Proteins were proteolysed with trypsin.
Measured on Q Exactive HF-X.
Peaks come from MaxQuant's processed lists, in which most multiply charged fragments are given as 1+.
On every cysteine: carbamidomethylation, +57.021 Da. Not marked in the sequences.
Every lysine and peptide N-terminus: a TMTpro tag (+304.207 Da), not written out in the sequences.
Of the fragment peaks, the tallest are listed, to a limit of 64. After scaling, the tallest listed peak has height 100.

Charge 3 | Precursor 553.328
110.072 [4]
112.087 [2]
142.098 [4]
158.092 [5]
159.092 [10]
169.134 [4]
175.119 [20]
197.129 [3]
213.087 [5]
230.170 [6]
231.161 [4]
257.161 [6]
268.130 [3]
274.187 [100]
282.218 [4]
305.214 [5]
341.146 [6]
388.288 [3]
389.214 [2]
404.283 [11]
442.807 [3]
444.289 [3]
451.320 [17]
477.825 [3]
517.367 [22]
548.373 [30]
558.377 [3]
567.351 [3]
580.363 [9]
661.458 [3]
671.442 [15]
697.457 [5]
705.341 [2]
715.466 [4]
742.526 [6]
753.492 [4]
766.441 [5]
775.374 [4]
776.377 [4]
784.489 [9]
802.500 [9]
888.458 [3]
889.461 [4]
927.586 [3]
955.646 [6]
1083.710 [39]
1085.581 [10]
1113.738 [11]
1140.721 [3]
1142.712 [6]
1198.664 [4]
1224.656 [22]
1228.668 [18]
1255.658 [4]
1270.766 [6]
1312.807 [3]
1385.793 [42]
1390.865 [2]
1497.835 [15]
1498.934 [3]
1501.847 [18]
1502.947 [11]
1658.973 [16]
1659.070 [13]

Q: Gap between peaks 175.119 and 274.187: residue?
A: The residue mass of valine (V) is 99.068, which matches the gap of 99.068.

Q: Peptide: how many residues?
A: The peptide has 11 residues.

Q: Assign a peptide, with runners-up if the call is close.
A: RLPVLAWEDVR - 99%

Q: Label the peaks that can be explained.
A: {"Imm-R-NH3": 112.087, "y1-NH3": 158.092, "Imm-W": 159.092, "y1": 175.119, "b1²⁺": 231.161, "y2-NH3": 257.161, "y2": 274.187, "tag ion": 305.214, "y3": 389.214, "b6²⁺": 477.825, "b4-NH3": 753.492, "y6": 775.374, "y7": 888.458, "b7": 1140.721}

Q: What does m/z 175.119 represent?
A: The ion at m/z 175.119 is y1, corresponding to the last residue (R), charge 1+.